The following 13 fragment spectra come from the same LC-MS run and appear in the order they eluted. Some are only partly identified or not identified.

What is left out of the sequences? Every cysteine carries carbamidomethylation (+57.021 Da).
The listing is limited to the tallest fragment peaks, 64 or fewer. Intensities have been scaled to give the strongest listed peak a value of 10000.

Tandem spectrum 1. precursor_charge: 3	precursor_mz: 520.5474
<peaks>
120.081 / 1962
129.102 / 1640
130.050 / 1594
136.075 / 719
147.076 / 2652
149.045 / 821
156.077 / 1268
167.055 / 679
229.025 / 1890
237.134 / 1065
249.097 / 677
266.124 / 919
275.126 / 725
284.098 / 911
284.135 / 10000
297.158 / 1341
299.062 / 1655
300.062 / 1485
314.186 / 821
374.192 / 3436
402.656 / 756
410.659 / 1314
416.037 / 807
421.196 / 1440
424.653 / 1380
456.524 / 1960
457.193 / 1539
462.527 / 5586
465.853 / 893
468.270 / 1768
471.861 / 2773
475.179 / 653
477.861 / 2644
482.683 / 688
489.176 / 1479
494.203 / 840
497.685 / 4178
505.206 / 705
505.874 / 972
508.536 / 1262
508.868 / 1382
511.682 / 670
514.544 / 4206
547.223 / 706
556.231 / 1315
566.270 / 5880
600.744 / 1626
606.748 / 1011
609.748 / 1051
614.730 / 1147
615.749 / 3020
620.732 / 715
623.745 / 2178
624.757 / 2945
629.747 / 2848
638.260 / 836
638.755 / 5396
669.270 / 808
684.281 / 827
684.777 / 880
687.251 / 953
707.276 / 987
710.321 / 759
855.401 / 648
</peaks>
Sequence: not identified
Observed mass: 1558.620 Da

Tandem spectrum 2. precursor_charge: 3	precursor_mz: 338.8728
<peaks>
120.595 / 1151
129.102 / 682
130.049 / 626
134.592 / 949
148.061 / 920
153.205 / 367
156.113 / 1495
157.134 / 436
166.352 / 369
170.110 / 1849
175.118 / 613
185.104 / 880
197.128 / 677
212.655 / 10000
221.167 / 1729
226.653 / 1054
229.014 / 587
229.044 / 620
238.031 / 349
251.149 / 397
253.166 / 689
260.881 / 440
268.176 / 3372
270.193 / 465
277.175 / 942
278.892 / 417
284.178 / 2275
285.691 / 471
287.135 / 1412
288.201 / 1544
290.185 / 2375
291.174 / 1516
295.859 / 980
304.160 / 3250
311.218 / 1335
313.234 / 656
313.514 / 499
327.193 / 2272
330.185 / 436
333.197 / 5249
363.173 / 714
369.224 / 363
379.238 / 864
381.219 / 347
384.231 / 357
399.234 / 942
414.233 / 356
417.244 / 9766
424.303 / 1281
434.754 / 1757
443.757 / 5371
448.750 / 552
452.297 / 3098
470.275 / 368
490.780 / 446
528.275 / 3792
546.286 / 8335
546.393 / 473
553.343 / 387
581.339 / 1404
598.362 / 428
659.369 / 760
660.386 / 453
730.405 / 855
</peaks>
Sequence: KRALEIRE (confidence 99%)
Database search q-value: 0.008
Observed mass: 1013.597 Da
Fragment ions: y1-H2O (130.05), b2-NH3²⁺ (134.59), y1 (148.06), b3-NH3²⁺ (170.11), b4-NH3²⁺ (226.65), b2-NH3 (268.18), int(IR) (270.19), y2-NH3 (287.14), b5-NH3²⁺ (291.17), y2 (304.16), y5²⁺ (330.19), precursor-NH3³⁺ (333.20), y3-H2O (399.23), y3 (417.24), y7-H2O²⁺ (434.75), y7²⁺ (443.76), b4-NH3 (452.30), y4-H2O (528.28), y4 (546.29), b5-NH3 (581.34), b5 (598.36), y5 (659.37), y6 (730.41)

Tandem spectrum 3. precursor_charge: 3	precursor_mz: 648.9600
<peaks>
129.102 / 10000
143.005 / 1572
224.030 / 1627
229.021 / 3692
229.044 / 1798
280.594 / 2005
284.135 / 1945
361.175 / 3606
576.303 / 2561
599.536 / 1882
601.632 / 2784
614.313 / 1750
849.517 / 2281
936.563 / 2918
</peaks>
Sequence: no reliable match
Observed mass: 1943.858 Da

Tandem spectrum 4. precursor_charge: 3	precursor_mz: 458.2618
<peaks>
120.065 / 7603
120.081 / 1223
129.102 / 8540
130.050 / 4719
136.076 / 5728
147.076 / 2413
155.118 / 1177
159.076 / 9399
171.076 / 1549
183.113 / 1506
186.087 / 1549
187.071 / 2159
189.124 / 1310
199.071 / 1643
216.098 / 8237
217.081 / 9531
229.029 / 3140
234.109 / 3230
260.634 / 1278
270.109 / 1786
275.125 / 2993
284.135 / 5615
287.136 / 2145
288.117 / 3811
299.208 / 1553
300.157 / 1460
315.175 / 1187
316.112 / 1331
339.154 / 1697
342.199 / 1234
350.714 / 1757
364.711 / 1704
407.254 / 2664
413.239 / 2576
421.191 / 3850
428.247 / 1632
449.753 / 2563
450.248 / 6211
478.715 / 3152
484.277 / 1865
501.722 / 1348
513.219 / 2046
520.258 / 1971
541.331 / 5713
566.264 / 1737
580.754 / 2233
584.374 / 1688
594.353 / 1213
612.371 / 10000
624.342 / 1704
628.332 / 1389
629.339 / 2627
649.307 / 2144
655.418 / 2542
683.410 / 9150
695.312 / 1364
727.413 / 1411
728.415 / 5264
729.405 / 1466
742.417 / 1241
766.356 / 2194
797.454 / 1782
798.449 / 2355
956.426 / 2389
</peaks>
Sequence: KM(+15.99)FPGLAAPSLPK (confidence 40%)
Observed mass: 1371.764 Da
Fragment ions: imm. F (120.08), y1-H2O (129.10), b4²⁺ (260.63), b4 (520.26), y5 (541.33), y6-H2O (594.35), y6 (612.37), y7 (683.41)

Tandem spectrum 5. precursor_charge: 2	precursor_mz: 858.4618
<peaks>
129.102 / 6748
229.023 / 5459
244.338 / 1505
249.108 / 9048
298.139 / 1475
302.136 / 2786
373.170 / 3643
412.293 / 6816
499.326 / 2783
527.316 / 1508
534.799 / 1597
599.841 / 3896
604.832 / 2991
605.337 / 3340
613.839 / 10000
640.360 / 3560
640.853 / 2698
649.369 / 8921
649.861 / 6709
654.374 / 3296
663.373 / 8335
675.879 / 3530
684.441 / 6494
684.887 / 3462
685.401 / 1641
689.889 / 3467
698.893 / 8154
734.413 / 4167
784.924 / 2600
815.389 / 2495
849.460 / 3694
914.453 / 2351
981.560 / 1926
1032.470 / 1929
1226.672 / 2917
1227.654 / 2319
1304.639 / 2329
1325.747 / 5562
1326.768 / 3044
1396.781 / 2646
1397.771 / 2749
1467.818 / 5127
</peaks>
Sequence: KALVSGKPAESSAVAATE (confidence 99%)
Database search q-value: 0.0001
Protein match: NADH dehydrogenase [ubiquinone] 1 alpha subcomplex subunit 7 (NDUFA7, O95182)
Observed mass: 1714.909 Da
Fragment ions: y2 (249.11), int(PAE) (298.14), y3-H2O (302.14), y4-H2O (373.17), b4 (412.29), b5 (499.33), b11²⁺ (534.80), b13-H2O²⁺ (604.83), b13-NH3²⁺ (605.34), b13²⁺ (613.84), b14-H2O²⁺ (654.37), b14²⁺ (663.37), b7 (684.44), b15-H2O²⁺ (689.89), b15²⁺ (698.89), b16²⁺ (734.41), b17²⁺ (784.92), precursor-H2O²⁺ (849.46), b10 (981.56), y11 (1032.47), b13 (1226.67), y14 (1304.64), b14 (1325.75), b15 (1396.78), b16 (1467.82)

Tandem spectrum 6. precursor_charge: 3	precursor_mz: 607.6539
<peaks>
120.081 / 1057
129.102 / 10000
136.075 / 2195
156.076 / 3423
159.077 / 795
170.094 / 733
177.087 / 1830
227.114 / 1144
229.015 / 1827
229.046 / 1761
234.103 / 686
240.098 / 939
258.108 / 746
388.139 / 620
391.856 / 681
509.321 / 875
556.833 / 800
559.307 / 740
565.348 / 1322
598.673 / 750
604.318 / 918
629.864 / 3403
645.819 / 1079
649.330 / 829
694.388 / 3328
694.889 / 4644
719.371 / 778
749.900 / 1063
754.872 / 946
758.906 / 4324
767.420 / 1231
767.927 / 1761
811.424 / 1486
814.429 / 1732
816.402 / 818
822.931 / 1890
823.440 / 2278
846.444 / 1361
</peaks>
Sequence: KVKSFRAALQEEEQAS (confidence 90%)
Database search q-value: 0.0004
Protein match: Kinesin-like protein KIF2A (KIF2A, O00139)
Observed mass: 1819.940 Da
Fragment ions: imm. F (120.08), y2-H2O (159.08), y2 (177.09), b10-NH3²⁺ (556.83), b10²⁺ (565.35), b11²⁺ (629.86), b12²⁺ (694.39), b12²⁺ 13C (694.89), b13-H2O²⁺ (749.90), b13²⁺ (758.91), b14-NH3²⁺ (814.43), b14²⁺ (822.93), b14²⁺ 13C (823.44)

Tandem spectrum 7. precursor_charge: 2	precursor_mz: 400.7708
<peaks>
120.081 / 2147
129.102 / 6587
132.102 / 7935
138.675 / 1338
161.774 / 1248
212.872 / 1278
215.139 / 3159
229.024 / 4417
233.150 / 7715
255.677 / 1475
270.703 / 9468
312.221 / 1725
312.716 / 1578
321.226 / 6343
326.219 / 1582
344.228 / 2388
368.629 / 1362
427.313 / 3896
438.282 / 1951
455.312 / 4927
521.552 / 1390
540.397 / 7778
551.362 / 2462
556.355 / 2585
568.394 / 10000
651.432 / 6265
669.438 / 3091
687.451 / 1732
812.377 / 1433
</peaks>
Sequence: KRGILTL (confidence 50%); or KRVALTI (confidence 10%)
More than one sequence is compatible with the scan.
Observed mass: 799.527 Da
Fragment ions, taking the likeliest candidate: y1 (132.10), y2-H2O (215.14), y2 (233.15), b6-H2O²⁺ (326.22), a4 (427.31), b4-NH3 (438.28), b4 (455.31), a5 (540.40), b5-NH3 (551.36), b5 (568.39), b6-H2O (651.43), b6 (669.44)

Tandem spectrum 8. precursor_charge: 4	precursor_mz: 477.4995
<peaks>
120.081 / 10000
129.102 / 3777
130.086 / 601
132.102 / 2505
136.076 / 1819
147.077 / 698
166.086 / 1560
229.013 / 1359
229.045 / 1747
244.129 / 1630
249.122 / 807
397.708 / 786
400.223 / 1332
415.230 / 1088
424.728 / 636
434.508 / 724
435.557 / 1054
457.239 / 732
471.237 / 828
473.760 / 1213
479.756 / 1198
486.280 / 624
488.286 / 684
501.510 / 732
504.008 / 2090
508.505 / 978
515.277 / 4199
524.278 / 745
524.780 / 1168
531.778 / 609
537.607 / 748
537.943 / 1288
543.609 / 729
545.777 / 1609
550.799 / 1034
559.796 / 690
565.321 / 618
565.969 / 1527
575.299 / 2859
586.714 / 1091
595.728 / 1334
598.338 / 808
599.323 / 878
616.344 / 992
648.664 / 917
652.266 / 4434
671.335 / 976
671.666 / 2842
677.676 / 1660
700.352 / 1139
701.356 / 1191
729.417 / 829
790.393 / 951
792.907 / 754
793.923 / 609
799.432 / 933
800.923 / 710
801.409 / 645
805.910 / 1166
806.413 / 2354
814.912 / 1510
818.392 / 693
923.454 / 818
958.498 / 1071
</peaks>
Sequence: KIRDTSQEPCGRLSFL (confidence 80%)
Observed mass: 1905.969 Da
Fragment ions: imm. F (120.08), y1 (132.10), b7²⁺ (415.23), b8-NH3²⁺ (471.24), b8²⁺ (479.76), b14³⁺ (543.61), b14-H2O²⁺ (805.91), b14-NH3²⁺ (806.41), b14²⁺ (814.91), b8 (958.50)

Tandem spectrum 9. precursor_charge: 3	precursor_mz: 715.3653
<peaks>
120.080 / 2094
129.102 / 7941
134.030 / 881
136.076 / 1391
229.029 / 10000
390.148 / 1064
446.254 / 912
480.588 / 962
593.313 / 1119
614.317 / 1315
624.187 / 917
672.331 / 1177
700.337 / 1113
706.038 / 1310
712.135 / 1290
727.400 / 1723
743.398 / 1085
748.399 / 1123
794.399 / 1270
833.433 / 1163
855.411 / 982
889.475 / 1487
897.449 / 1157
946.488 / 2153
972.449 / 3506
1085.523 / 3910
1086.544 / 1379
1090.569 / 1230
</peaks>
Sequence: KGSGVGEQDGGLIGAEEKVINS (confidence 60%)
Observed mass: 2143.074 Da
Fragment ions: y8 (889.48), b19-H2O²⁺ (897.45), y9 (946.49), b11 (972.45), b12 (1085.52)

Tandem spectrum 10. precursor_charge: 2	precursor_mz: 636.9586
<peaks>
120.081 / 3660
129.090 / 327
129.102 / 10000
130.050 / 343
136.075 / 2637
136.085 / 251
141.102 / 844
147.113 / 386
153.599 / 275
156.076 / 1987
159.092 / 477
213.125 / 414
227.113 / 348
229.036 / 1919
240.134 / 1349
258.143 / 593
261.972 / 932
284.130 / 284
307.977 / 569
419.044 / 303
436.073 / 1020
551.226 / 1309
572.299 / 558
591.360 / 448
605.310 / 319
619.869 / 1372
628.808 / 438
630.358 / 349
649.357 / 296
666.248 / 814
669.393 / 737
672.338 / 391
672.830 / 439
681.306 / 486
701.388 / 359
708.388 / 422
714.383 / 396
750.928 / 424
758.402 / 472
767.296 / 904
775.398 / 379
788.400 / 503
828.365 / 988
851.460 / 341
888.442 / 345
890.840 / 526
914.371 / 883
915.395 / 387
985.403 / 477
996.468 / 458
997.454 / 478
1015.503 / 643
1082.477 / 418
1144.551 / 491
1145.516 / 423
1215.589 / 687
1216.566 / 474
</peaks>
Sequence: no peptide assigned
Observed mass: 1271.903 Da
Part of the spectrum fits: KYEEMFPAFTDSREC (3+, m/z 637.28): y4 (551.23), y5 (666.25), y6 (767.30), b6 (828.37), y7 (914.37), y8 (985.40)

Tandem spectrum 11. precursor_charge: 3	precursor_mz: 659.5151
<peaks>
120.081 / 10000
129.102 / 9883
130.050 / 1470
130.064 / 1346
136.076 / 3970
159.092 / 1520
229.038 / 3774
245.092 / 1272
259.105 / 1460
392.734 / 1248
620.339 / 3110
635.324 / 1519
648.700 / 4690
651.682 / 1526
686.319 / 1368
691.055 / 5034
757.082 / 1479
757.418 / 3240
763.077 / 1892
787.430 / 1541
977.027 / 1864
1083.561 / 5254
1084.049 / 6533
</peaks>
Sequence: unknown
Observed mass: 1975.523 Da

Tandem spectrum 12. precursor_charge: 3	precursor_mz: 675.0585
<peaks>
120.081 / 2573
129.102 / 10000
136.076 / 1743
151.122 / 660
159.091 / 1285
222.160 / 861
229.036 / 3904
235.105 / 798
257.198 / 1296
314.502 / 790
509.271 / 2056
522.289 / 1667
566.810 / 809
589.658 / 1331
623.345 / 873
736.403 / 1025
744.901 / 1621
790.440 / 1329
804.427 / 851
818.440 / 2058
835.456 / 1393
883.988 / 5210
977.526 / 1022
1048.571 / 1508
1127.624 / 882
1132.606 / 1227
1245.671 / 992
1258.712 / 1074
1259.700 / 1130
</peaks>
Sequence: not identified
Observed mass: 2022.154 Da

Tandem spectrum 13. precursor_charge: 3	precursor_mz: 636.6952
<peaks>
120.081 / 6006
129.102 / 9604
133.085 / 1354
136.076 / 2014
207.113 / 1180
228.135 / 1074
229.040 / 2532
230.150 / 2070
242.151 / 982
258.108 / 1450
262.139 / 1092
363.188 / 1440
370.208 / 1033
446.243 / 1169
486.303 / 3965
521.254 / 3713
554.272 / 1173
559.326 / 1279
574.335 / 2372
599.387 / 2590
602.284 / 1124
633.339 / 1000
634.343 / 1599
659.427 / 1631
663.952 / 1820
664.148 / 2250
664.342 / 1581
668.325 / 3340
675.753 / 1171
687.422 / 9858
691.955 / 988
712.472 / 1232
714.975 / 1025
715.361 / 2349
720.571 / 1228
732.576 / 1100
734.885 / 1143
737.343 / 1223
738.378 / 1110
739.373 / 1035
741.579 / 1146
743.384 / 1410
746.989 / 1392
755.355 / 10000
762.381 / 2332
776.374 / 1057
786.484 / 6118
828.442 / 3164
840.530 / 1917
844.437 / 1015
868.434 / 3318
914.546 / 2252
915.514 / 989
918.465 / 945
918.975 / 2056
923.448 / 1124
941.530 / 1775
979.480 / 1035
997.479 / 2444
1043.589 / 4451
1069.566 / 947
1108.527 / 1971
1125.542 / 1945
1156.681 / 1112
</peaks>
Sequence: unidentified
Observed mass: 1907.064 Da

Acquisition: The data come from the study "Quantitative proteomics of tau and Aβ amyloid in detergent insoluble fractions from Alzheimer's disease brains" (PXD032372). Origin (species): Homo sapiens. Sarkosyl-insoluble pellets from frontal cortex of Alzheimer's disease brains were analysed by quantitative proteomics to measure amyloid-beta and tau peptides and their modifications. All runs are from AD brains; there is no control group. Experimental condition: material: frontal cortex; clinical group: Alzheimer's disease. Proteins were digested with Lys-N. Instrument and fragmentation method: Orbitrap Eclipse, HCD.